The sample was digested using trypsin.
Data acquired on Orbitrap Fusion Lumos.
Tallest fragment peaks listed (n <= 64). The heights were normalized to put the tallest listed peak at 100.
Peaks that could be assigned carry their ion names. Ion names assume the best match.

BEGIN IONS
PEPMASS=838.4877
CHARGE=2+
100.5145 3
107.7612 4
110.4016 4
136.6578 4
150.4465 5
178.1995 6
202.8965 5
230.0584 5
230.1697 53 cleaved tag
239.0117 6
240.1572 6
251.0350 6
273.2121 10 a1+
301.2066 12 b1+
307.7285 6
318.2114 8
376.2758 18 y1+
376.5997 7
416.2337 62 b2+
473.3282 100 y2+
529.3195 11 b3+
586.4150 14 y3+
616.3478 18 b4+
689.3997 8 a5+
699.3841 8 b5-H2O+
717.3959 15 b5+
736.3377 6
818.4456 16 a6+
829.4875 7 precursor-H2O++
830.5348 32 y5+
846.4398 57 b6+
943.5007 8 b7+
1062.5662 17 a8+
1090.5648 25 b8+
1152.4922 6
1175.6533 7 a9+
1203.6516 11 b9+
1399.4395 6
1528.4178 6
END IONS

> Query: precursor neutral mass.
1674.961 Da, where the mass equals 2 times (m/z − 1.00728).

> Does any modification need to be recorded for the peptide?
Yes; a TMT 6/10/11-plex tag on the N-terminus and a TMT 6/10/11-plex tag on K11.

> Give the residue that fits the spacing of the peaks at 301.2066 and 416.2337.
With a residue mass of 115.0269, aspartate (D) matches the gap of 115.0271.

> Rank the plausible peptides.
- [TMT6plex]-ADLSTEPFLPK[TMT6plex] - 0.99

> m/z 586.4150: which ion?
At m/z 586.4150: y3+, corresponding to the last 3 residues (LPK), charge 1+.